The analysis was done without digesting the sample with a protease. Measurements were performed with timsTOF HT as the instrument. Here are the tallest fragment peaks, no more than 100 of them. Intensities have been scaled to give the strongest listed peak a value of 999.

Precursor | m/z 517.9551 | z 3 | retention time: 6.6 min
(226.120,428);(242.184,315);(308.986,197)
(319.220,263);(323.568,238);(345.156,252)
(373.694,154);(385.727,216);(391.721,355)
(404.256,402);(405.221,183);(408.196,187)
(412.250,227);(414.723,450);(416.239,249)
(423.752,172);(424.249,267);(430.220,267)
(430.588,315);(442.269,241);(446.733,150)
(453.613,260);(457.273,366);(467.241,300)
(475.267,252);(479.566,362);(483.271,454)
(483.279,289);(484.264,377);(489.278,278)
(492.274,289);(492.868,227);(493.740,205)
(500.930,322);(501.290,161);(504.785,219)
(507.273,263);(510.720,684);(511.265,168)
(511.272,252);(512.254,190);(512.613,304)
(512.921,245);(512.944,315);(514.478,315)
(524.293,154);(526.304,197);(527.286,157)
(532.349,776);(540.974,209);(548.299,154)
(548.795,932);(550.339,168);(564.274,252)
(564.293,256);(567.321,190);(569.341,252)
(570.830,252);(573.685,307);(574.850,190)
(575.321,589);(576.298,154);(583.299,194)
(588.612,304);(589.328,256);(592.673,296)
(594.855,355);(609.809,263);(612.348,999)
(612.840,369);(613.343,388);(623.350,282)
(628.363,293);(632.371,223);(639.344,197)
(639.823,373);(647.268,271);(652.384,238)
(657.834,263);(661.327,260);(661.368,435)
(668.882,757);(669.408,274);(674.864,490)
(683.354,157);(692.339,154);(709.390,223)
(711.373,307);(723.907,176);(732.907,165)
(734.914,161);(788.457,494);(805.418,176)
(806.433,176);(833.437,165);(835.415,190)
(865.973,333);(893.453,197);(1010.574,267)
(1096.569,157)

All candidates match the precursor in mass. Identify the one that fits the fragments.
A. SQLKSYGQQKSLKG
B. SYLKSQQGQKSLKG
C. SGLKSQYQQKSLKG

A fits best.

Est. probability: 0.99
Fragment ions: 404.256 is y_4, 532.349 is y_5, 788.457 is y_7, 504.785 is y_9^2, 548.299 is y_10^2, 612.348 is y_11^2, 668.882 is y_12^2, 732.907 is y_13^2, 457.273 is b_4, 446.733 is b_8^2, 674.864 is b_12^2, 385.727 is y_7-H2O^2, 723.907 is y_13-H2O^2, 526.304 is b_5-H2O, 527.286 is b_5-NH3, 373.694 is b_7-H2O^2, 609.809 is b_11-NH3^2